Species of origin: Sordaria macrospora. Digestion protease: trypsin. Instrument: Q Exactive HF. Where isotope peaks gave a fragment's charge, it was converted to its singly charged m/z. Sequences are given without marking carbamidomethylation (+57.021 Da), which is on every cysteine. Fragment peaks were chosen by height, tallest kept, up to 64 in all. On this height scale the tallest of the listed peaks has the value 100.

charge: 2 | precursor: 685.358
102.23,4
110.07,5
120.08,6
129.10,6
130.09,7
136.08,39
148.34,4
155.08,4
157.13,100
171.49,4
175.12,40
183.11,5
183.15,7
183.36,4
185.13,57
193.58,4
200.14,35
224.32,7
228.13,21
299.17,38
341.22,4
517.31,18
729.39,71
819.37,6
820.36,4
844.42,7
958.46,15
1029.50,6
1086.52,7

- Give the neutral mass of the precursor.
  1368.701 Da, obtained as 2 × (m/z − 1.00728).

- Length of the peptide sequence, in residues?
  Residues: 12.

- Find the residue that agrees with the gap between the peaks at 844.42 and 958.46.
  Here the gap is 114.04, a match for asparagine (N) with its residue mass of 114.04.

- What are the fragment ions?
  175.12 → y1+
517.31 → y4+
729.39 → y6+
844.42 → y7+
958.46 → y8+
185.13 → b2+
299.17 → b3+
157.13 → a2+
200.14 → internal IN-CO
228.13 → internal IN

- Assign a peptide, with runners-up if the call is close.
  {"AINLNDPDTLQR": "firm, 99%"}

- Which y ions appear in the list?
  y1, y4, y6, y7 and y8.